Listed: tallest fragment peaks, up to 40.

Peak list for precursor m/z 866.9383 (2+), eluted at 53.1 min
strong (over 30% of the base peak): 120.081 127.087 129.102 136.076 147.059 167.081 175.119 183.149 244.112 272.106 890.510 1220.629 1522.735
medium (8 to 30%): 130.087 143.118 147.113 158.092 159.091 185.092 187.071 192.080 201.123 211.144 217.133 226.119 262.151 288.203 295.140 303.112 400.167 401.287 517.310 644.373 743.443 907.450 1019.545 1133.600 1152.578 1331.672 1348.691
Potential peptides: {"IPC(pam)QSNEFVNELIR": "90%"}
Modified residues: propionamide on C3 | Molecular formula: C75H121N21O24S | Monoisotopic mass: 1731.8614 Da | Error: +0.4 ppm | Matched intensity: 57%
Peaks accounted for: 175.119 = y1; 288.203 = y2; 401.287 = y3; 644.373 = y5; 743.443 = y6; 890.510 = y7; 1019.545 = y8; 1133.600 = y9; 1220.629 = y10; 1348.691 = y11; 1522.735 = y12; 211.144 = b2; 158.092 = y1-NH3; 1331.672 = y11-NH3; 183.149 = a2; 244.112 = int. PC(pam)-CO; 272.106 = int. PC(pam); 303.112 = int. C(pam)Q; 400.167 = int. PC(pam)Q; 120.081 = imm(F)

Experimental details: Cleaved with trypsin. The data were collected using HCD fragmentation.